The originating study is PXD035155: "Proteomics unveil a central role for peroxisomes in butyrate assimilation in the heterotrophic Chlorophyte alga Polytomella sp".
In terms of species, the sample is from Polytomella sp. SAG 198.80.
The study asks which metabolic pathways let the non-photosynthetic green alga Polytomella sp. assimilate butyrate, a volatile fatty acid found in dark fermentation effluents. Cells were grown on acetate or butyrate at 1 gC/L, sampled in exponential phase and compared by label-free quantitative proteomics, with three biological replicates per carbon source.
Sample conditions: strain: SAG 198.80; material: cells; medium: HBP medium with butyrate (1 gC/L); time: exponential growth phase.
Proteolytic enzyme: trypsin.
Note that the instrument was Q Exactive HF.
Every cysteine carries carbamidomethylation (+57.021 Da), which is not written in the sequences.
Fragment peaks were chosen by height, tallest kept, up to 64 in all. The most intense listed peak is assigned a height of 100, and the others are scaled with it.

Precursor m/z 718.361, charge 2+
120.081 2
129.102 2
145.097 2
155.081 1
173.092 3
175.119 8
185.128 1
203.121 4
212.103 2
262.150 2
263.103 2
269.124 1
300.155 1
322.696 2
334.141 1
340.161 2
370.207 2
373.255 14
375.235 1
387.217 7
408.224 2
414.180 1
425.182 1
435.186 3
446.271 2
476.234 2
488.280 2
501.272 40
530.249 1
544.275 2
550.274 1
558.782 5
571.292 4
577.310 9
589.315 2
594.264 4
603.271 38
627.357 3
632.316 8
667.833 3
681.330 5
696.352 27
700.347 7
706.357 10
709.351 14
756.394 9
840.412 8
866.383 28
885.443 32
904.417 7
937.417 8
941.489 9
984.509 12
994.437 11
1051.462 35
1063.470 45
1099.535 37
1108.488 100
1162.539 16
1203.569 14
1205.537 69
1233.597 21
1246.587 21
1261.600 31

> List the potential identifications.
TAFDVEERDVVR, probability 99%

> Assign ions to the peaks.
ion	m/z
y(1)+	175.119
y(3)+	373.255
y(4)+	488.280
y(6)++	387.217
y(8)++	501.272
y(9)++	558.782
y(10)++	632.316
y(11)++	667.833
b(2)+	173.092
b(4)+	435.186
b(9)+	1063.470
b(10)+	1162.539
b(11)+	1261.600
y(5)-NH3+	627.357
y(6)-NH3+	756.394
y(7)-NH3+	885.443
y(8)-NH3+	984.509
y(9)-NH3+	1099.535
y(9)-NH3++	550.274
b(2)-H2O+	155.081
a(2)+	145.097
parent-H2O++	709.351
int. FD	263.103
int. AFD	334.141
immonium F	120.081

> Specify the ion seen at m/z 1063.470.
m/z: 1063.470 | Ion: b(9)+ | Description: the first 9 residues (TAFDVEERD), charge 1+